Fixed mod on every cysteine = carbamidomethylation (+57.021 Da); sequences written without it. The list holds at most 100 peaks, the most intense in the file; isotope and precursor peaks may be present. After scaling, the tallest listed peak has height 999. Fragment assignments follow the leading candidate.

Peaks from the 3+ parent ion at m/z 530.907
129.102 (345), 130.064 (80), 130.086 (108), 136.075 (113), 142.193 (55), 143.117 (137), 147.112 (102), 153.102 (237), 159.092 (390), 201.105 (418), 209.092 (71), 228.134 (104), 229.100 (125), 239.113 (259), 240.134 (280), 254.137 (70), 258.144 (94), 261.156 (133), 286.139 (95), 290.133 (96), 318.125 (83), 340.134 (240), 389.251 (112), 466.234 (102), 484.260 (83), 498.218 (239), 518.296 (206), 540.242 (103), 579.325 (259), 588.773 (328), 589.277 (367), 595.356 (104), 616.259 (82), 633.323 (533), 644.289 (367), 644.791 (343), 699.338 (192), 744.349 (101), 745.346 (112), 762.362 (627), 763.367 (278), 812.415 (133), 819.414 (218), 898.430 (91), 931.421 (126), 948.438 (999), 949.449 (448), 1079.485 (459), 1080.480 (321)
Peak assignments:
- 147.112: y1
- 261.156: y2
- 389.251: y3
- 518.296: y4
- 633.323: y5
- 762.362: y6
- 948.438: y7
- 1079.485: y8
- 540.242: y8++
- 588.773: y9++
- 286.139: b3
- 129.102: y1-H2O
- 130.086: y1-NH3
- 744.349: y6-H2O
- 745.346: y6-NH3
- 931.421: y7-NH3
- 644.289: y10-H2O++
- 258.144: a3
- 201.105: int(PM-CO)
- 229.100: int(PM)
- 290.133: int(MW-CO)
- 318.125: int(MW)
- 159.092: W immonium
- 589.277: y9++ isotope
- 644.791: y10-H2O++ isotope
- 763.367: y6 isotope
- 949.449: y7 isotope
- 1080.480: y8 isotope
Peptide: DGIEPMWEDEKNK
Match confidence: 99%
Chemical formula: C68H103N17O25S
Explained intensity: 71%
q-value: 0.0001
Species: Homo sapiens
Observed mass: 1589.699 Da

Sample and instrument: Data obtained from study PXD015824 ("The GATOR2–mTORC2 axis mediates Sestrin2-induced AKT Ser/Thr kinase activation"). This one is from Homo sapiens. HepG2 lysates (CHAPS buffer) Flag-bead pull-down, on-bead reduction, alkylation, trypsin digestion, C18 desalting; nano-LC on 50 cm PepMap C18, 180 min gradient; Orbitrap Fusion, data-dependent CID MS/MS, top speed. Sample details: strain: HepG2; material: cell lysate; extract: anti-Flag pull-down; time: 24 h after adenovirus. Proteins were digested with trypsin. Instrument: Orbitrap Fusion (fragmentation by HCD).